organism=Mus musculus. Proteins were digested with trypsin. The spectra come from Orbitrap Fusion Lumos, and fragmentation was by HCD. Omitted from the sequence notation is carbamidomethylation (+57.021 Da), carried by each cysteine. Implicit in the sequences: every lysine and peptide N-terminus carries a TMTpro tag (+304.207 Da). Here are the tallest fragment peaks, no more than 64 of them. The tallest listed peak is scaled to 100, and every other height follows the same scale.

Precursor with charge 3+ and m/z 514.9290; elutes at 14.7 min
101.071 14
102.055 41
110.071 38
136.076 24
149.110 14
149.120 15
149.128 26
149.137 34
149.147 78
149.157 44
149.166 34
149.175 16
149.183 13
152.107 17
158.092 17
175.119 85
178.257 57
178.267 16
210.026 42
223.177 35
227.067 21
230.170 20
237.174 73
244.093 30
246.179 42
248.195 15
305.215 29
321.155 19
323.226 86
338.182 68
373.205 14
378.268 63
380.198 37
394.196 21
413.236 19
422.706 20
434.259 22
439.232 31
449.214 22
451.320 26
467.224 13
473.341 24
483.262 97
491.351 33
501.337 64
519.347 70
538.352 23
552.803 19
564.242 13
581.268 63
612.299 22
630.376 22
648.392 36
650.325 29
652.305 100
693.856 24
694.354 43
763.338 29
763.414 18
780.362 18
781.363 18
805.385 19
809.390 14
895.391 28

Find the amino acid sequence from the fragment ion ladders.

The neutral mass is 1541.765 Da for the 3+ precursor at m/z 514.9290.

y ions: C-terminus first, starting mass water plus a proton (19.018):
y1 175.119: +156.101 = R
y2 338.182: +163.063 = Y
y3 467.224: +129.042 = E
y4 581.268: +114.044 = N
y5 652.305: +71.037 = A
y6 780.362: +128.057 = Q
y7 895.391: +115.029 = D
Beyond the last y ion, up to the whole peptide (MH+): 647.38 = a stretch of undetermined residues

b series, read from the N-terminus, starting from a proton (1.007):
b2 519.347: +518.340 = possibly L/I + T, after taking off the terminal +304.21 (order not shown)
b3 648.392: +129.045 = E
b4 763.414: +115.022 = D

What the steps support is {518.340}EDQANEYR; they leave the rest open.

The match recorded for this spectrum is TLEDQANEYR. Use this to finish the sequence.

Gap 518.340 -> [+304.2071]-TL (518.339)
The peptide's calculated mass is 1541.765 Da.

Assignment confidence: near certain
Peak annotations:
immonium Q: 101.071
immonium E: 102.055
immonium Y: 136.076
y1-NH3: 158.092
y1: 175.119
tag ion: 305.215
y2-NH3: 321.155
y2: 338.182
a1: 378.268
y3-H2O: 449.214
y3: 467.224
a2: 491.351
b2-H2O: 501.337
b2: 519.347
y4-NH3: 564.242
y4: 581.268
b3-H2O: 630.376
b3: 648.392
y5: 652.305
y6-NH3: 763.338
b4: 763.414
y6: 780.362
y7: 895.391